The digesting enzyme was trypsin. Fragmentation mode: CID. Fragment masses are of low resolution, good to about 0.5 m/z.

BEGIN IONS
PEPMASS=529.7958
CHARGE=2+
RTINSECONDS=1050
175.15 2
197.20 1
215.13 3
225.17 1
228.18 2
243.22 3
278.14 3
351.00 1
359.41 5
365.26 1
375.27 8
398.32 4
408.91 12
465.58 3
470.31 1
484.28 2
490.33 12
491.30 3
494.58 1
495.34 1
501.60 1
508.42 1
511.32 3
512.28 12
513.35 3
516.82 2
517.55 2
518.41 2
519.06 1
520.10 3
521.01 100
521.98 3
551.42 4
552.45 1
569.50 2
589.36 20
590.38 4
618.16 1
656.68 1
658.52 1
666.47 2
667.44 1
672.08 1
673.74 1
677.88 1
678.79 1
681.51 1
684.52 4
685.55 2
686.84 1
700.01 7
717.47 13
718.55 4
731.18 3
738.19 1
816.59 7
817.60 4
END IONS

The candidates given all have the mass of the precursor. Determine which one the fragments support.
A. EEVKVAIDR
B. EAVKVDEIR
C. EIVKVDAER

C; EIVKVDAER.

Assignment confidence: confident
What each peak is:
a2	215.13
b2	243.22
y6²⁺	359.41
y3	375.27
y7²⁺	408.91
y4	490.33
y4 isotope	491.30
parent-H2O²⁺	521.01
b5-H2O	551.42
y5	589.36
y5 isotope	590.38
b6-H2O	666.47
b6	684.52
b6 isotope	685.55
y6	717.47
y6 isotope	718.55
y7	816.59
y7 isotope	817.60